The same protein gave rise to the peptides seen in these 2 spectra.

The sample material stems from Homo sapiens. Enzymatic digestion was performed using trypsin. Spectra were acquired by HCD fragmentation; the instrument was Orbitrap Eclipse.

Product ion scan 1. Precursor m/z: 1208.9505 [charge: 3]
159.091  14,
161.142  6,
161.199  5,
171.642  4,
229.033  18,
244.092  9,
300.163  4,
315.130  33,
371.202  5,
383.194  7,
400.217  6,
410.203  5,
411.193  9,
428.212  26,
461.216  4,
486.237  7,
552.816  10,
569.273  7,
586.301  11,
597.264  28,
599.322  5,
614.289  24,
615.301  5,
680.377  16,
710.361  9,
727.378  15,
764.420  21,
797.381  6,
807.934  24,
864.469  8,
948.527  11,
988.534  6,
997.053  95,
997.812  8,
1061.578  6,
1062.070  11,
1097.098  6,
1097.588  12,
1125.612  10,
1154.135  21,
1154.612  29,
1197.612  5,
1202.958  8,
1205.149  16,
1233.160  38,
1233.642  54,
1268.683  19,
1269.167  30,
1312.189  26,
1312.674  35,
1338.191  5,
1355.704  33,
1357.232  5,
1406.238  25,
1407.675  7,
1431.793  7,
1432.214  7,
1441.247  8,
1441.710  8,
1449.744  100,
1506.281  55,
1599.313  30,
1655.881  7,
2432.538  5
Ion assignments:
159.09 imm W
244.09 b(2)
315.13 b(3)
400.22 a(4)
410.20 b(4)-18
411.19 b(4)-17
428.21 b(4)
486.24 int. DALW
552.82 y(11)^2
586.30 a(5)
597.26 b(5)-17
614.29 b(5)
680.38 y(14)^2
710.36 b(6)-17
727.38 b(6)
764.42 y(16)^2
797.38 b(7)-17
807.93 y(17)^2
864.47 y(18)^2
948.53 y(20)^2
988.53 y(21)-17^2
997.05 y(21)^2
1061.58 y(22)^2
1062.07 y(22)^2 isotope
1097.10 y(23)^2
1125.61 y(24)^2
1154.14 y(25)^2
1202.96 precursor-18^3
1233.16 y(27)^2
1268.68 y(28)^2
1312.19 y(29)^2
1355.70 y(30)^2
1406.24 y(31)^2
1441.25 y(32)-17^2
1449.74 y(32)^2
1506.28 y(33)^2
1599.31 y(34)^2
1655.88 y(35)^2
Candidate peptides:
- QDALWISTSSAGTGGAEPPALSPAPASPARPVSPAPGR: 99%

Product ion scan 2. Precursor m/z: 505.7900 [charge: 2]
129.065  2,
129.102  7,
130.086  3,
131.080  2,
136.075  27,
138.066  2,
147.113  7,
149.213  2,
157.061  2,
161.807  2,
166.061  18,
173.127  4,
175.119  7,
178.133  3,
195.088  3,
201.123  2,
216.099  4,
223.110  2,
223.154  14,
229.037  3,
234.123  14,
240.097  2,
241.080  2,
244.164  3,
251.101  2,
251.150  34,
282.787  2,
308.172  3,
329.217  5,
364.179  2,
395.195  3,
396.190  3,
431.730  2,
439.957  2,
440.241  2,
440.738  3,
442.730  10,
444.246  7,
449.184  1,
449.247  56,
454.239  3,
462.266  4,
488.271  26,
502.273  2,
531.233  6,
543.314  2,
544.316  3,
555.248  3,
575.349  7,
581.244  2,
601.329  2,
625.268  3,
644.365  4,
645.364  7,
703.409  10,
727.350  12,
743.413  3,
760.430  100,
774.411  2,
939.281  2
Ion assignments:
173.13 int. LS-28
175.12 y(1)
195.09 int. HG
201.12 int. LS
223.15 a(2)
251.15 b(2)
308.17 b(3)
440.24 y(8)-18^2
440.74 y(8)-17^2
449.25 y(8)^2
462.27 y(4)
575.35 y(5)
703.41 y(6)
760.43 y(7)
Candidate peptides:
- LHGQLSSLR: 99%

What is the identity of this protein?
Arf-GAP with GTPase, ANK repeat and PH domain-containing protein 2 (AGAP2, Q99490).

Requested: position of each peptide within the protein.
QDALWISTSSAGTGGAEPPALSPAPASPARPVSPAPGR (73-110), LHGQLSSLR (493-501).

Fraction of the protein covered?
The peptides cover 47 of the 1192 residues, i.e. 4%.